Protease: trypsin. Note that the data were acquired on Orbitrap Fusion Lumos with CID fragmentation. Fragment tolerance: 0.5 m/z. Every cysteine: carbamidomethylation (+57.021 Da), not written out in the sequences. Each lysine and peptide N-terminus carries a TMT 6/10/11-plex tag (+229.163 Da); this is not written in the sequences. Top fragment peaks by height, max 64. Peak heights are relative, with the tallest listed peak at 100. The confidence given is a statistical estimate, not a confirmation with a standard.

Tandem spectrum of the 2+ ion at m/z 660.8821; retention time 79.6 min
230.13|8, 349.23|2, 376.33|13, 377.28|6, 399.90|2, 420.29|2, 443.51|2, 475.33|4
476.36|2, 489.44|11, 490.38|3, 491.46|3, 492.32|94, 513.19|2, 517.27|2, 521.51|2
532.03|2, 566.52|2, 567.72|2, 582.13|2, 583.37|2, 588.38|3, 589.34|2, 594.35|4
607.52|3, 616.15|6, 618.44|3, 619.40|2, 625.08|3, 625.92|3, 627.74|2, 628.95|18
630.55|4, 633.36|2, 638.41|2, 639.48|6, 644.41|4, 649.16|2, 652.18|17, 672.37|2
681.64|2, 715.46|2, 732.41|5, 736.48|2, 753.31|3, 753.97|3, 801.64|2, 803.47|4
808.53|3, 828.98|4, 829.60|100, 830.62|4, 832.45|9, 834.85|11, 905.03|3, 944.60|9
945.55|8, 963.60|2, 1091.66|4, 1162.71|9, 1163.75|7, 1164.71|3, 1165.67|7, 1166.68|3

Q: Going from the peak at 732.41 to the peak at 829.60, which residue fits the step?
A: A gap of 97.19 fits proline (P), residue mass 97.05.

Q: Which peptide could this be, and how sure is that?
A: FDPNEIK [0.99]

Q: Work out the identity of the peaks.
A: a1 (349.23), y1 (376.33), b1 (377.28), y2 (489.44), y2 iso1 (490.38), b2 (492.32), b3 (589.34), y3 (618.44), parent-H2O++ (652.18), y4-NH3 (715.46), y4 (732.41), y5 (829.60), y5 iso1 (830.62), b5 (832.45), y6 (944.60), b6 (945.55)

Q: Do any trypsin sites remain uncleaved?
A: The peptide contains none.